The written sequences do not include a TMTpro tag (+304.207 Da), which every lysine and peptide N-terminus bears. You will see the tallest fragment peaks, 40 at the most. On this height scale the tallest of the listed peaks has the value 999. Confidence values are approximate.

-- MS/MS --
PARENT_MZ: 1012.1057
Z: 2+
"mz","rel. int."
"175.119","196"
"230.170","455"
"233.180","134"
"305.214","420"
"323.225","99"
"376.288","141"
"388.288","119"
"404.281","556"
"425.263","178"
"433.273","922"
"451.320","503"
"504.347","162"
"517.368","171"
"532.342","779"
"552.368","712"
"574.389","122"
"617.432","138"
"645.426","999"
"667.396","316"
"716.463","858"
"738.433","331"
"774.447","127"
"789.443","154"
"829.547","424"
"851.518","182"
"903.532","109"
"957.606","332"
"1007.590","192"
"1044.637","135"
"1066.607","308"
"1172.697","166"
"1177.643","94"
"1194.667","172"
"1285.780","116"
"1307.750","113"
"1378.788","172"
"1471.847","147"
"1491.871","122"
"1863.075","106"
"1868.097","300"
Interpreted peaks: {"b3+": 645.43, "b1+": 433.27, "b4+": 716.46, "b2+": 532.34, "y2+": 552.37, "y1+": 451.32, "b5+": 829.55, "cleaved tag": 305.21, "b6+": 957.61, "y4+": 738.43, "y3+": 667.40, "y7+": 1066.61, "y5+": 851.52, "y10+": 1378.79, "y8+": 1194.67, "b8+": 1172.70, "a2+": 504.35, "b11+": 1471.85, "a3+": 617.43, "b7+": 1044.64, "y11+": 1491.87, "b9+": 1285.78, "y9+": 1307.75, "y8-NH3+": 1177.64}
Ranked matches:
1. QVLALQSQLADTK (99%)
Mods: only the fixed ones; Error: -0.1 ppm; Share of listed intensity explained: 73%; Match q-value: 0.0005; Source protein: Myosin-10 (MYH10, P35580); Observed mass: 2022.197 Da; Residues whose order the peaks leave open: none

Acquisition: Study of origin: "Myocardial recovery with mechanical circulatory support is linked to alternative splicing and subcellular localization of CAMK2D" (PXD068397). The sample was prepared from Homo sapiens. Enzyme: trypsin. Mass spectrometer: Q Exactive HF-X. The peak lists were processed by MaxQuant, which moves fragments of known charge to their 1+ m/z.